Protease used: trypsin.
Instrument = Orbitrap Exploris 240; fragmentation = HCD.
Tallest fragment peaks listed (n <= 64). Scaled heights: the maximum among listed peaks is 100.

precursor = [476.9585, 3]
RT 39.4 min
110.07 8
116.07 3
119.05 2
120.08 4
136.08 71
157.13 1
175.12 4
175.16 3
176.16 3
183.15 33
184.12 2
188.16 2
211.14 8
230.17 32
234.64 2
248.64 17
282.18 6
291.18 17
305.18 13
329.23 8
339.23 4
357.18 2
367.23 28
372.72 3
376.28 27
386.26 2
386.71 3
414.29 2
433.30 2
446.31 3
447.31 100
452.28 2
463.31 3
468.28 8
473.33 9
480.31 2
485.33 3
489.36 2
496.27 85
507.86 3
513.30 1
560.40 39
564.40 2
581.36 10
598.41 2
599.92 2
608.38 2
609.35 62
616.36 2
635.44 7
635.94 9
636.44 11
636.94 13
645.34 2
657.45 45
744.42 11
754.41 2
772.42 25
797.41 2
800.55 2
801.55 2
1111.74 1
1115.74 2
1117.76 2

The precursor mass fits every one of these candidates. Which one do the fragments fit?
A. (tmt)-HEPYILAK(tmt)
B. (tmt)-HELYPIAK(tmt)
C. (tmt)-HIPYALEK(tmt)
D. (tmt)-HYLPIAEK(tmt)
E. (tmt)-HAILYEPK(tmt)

B, which is (tmt)-HELYPIAK(tmt).

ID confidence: high
Peak annotations:
376.28: y1
447.31: y2
560.40: y3
657.45: y4
329.23: y4++
367.23: b1
184.12: b1++
496.27: b2
248.64: b2++
609.35: b3
305.18: b3++
772.42: b4
386.71: b4++
754.41: b4-H2O
339.23: a1
468.28: a2
581.36: a3
744.42: a4
183.15: internal PI-CO
211.14: internal PI
282.18: internal PIA
110.07: imm. H
136.08: imm. Y
230.17: whole tag